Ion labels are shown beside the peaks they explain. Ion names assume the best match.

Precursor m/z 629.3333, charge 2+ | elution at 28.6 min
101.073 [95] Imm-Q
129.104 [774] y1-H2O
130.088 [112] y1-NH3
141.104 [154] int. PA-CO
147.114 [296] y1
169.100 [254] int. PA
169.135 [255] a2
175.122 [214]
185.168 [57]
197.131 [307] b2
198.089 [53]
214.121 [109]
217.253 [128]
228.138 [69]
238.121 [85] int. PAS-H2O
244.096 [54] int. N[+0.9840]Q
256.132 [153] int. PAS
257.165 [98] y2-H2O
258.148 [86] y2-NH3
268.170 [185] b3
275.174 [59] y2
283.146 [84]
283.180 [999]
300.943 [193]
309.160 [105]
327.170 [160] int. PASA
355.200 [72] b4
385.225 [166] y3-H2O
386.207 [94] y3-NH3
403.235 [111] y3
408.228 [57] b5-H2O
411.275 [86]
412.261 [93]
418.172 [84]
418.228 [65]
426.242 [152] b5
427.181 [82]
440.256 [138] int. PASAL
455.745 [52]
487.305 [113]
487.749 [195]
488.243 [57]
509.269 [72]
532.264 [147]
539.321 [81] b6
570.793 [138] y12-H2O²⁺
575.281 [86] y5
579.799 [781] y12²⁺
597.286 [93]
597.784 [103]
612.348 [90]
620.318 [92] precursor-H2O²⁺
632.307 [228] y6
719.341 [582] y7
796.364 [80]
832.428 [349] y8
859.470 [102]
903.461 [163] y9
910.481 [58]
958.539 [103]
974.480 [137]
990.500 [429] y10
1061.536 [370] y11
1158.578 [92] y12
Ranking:
#1 VPASALSGGN[+0.9840]QQK 98%
Modifications: deamidation on N10; Chemical formula: C52H88N16O20; Calculated mass: 1256.6361 Da; Error: +12.7 ppm; Share of listed intensity explained: 66%; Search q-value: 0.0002; Observed mass: 1256.652 Da; Order taken from the database: G9-N10

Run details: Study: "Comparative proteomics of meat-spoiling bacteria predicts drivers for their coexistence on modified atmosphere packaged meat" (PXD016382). Five meat-spoiling bacteria (Brochothrix thermosphacta and four lactic acid bacteria of the genera Carnobacterium and Leuconostoc) were grown in a meat simulation medium under constant aeration with air, 100% N2, 30% CO2/70% O2 or 30% CO2/70% N2. The study asks how oxygen and carbon dioxide reshape each species' proteome, using label-free quantitative proteomics of exponential-phase cells from triplicate cultures. Peptides were produced with trypsin as the protease. Recorded with HCD fragmentation (instrument: Q Exactive HF-X).